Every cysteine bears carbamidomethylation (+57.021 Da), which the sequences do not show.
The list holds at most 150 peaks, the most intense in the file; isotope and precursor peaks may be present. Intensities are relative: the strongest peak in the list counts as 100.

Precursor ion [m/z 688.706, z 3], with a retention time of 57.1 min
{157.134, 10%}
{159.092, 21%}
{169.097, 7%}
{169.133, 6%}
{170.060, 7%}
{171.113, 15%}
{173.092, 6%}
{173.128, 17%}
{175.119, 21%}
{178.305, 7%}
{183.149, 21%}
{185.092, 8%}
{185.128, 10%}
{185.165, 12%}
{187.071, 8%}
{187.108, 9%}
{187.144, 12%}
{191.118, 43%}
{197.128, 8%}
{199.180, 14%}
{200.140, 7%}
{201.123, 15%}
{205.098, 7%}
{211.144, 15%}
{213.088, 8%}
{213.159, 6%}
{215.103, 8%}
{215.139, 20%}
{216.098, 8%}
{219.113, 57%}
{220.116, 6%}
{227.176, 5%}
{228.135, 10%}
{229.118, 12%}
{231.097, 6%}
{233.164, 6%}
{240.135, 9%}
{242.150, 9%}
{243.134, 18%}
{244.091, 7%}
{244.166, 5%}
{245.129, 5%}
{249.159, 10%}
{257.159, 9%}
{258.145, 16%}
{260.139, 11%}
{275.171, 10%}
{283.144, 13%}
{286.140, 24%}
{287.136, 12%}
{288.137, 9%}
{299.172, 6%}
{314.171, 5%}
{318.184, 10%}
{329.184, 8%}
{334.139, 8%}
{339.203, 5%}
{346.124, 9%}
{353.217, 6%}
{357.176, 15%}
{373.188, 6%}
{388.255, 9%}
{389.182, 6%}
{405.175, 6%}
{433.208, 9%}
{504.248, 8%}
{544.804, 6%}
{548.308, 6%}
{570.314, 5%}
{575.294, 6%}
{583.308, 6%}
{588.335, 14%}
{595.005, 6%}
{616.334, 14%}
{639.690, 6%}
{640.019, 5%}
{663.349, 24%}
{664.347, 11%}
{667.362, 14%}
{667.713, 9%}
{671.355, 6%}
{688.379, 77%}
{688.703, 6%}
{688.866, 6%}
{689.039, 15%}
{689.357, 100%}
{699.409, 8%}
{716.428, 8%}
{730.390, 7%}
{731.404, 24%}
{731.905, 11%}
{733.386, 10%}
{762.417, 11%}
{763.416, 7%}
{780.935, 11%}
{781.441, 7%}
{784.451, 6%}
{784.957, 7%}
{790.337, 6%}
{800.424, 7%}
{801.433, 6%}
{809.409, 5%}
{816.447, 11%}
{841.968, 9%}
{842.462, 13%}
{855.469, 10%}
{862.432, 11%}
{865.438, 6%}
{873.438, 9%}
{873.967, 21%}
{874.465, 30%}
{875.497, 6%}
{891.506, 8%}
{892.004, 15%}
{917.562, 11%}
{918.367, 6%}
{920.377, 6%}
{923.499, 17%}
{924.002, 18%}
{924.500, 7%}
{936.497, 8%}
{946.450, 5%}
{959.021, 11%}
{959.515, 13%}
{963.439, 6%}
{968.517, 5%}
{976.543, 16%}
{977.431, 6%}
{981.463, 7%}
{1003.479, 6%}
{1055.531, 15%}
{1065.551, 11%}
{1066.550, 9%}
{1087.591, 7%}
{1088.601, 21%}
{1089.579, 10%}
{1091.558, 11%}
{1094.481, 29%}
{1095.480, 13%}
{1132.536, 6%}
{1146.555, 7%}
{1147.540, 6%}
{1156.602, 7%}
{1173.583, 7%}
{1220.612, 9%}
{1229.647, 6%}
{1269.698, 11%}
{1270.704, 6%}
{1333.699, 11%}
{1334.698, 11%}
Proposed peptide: FAVDAVKLEDMIKSELQK, 99%
Chemical formula: C92H154N22O29S | Theoretical neutral mass: 2063.0973 Da | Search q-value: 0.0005 | Observed mass: 2063.096 Da
Fragment annotation:
y2: 275.171
y3: 388.255
y8: 976.543
y9: 1091.558
y10: 1220.612
y11: 1333.699
y11^2+: 667.362
y13^2+: 780.935
y14^2+: 816.447
y15^2+: 873.967
y16^2+: 923.499
y17^2+: 959.021
b2: 219.113
b3: 318.184
b4: 433.208
b5: 504.248
b7: 731.404
y2-H2O: 257.159
y2-NH3: 258.145
a2: 191.118
p^3+: 688.703
internal AVD: 286.140
internal AVDA: 357.176
b2 iso1: 220.116
p^3+ iso1: 689.039
y13^2+ iso1: 781.441
y15^2+ iso1: 874.465
y16^2+ iso1: 924.002
y16^2+ iso2: 924.500
y17^2+ iso1: 959.515
y11 iso1: 1334.698

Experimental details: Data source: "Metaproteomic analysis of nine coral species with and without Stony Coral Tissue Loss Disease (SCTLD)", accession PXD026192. Conditions of this sample: organism: Meandrina meandrites; material: coral nubbin (tissue with skeleton). enzyme=trypsin. Mass spectrometer: Orbitrap Fusion Lumos.